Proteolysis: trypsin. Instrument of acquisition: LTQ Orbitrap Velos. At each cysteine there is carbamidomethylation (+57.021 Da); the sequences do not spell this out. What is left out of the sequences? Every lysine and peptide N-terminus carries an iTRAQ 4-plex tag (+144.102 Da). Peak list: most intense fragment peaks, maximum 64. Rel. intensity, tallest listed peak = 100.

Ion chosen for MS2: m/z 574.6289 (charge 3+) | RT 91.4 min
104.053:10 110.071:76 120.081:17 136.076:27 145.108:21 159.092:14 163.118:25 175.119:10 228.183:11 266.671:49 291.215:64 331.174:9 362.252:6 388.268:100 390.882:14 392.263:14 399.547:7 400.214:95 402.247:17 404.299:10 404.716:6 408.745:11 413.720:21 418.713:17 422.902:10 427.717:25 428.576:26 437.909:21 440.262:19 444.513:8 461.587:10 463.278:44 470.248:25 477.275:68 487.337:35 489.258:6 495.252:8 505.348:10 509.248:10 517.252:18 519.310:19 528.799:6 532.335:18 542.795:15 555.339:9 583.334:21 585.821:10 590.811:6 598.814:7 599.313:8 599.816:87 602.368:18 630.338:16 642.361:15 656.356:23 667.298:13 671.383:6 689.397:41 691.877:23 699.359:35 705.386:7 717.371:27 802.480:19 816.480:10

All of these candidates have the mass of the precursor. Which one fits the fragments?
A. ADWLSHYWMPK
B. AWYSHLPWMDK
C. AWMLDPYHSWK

A, i.e. ADWLSHYWMPK.

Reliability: 99%
Fragment matches:
M immonium: 104.053
H immonium: 110.071
Y immonium: 136.076
cleaved tag: 145.108
W immonium: 159.092
y1: 291.215
b2: 331.174
y2: 388.268
b6-H2O(2+): 418.713
b6(2+): 427.717
a3: 489.258
b7(2+): 509.248
b3: 517.252
y3: 519.310
b4: 630.338
b5-H2O: 699.359
y4: 705.386
b5: 717.371